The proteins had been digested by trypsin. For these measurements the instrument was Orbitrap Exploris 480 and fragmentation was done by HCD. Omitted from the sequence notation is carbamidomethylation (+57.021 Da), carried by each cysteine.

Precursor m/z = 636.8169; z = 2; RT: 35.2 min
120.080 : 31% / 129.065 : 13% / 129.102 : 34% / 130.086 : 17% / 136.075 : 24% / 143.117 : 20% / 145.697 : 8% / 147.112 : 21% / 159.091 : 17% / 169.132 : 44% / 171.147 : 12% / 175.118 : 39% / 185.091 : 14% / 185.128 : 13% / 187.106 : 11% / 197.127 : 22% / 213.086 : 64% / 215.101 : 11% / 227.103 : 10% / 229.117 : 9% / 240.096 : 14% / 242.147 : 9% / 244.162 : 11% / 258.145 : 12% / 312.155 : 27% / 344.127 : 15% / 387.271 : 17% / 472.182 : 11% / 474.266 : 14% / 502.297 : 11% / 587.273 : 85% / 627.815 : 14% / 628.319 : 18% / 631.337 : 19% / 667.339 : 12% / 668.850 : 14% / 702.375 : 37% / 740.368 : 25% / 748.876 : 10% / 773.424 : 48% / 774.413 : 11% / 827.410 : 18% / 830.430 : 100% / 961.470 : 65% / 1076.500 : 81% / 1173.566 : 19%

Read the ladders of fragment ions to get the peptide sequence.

Precursor (2+) at m/z 636.8169: neutral mass 1271.619 Da.

Here is the y series, read from the C-terminus and starting from water plus a proton (19.018):
y1 175.118: +156.100 = R
y3 387.271: +212.153 = a mass that would fit L/I + V
y4 502.297: +115.026 = D
y5 631.337: +129.040 = E
y6 702.375: +71.038 = A
y7 773.424: +71.049 = A
y8 830.430: +57.006 = G
y9 961.470: +131.040 = M
y10 1076.500: +115.030 = D
y11 1173.566: +97.066 = P
From the last y ion to the intact peptide (MH+): 99.06 = V

b series, read from the N-terminus, starting from a proton (1.007):
b2 197.127: +196.120 = a mass that would fit P + V
b3 312.155: +115.028 = D

Together the steps give VPDMGAAED{212.153}R, with each open stretch written as its mass.

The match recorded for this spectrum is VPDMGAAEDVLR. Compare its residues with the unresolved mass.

212.153: VL, 212.152 by calculation
Peptide mass: 1271.618 Da (calculated).

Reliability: almost certain
Matched peaks:
129.065,internal GA
169.132,a2
175.118,y1
185.091,internal PD-CO
187.106,internal DV-CO
197.127,b2
213.086,internal PD
215.101,internal DV
312.155,b3
344.127,internal PDM
387.271,y3
472.182,internal PDMGA
502.297,y4
587.273,y11 2+
627.815,prec-H2O 2+
628.319,prec-H2O 2+ iso1
631.337,y5
702.375,y6
773.424,y7
830.430,y8
961.470,y9
1076.500,y10
1173.566,y11